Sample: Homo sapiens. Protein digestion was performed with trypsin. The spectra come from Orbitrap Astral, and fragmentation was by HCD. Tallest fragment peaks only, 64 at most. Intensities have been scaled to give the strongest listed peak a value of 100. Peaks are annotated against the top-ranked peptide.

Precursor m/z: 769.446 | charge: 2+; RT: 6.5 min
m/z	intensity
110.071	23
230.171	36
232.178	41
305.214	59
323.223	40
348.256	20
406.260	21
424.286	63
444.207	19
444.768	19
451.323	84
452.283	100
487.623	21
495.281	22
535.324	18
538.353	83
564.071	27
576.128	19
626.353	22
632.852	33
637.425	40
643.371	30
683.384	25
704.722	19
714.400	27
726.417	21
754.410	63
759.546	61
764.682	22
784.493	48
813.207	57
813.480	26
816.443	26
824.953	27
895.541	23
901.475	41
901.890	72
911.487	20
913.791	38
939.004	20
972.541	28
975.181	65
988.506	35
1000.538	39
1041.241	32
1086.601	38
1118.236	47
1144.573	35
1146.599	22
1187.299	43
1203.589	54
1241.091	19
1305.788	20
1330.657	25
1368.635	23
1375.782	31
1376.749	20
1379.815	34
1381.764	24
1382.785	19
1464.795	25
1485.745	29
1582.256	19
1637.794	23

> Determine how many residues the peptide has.
8 amino acid residues.

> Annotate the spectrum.
whole tag 305.21; a1 424.29; y1 451.32; b1 452.28; y2 538.35; b3 626.35; y3 637.43; a4 726.42; b4 754.41; y4 784.49; b5 901.48; b6 1000.54; y7 1086.60

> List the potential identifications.
#1 (+304.21)-FSSQFVSK(+304.21), 0.99

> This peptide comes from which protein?
SUN domain-containing protein 1 (SUN1, O94901), residues 537 to 544.

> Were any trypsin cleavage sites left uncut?
No site was missed.

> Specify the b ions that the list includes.
b1, b3, b4, b5 and b6.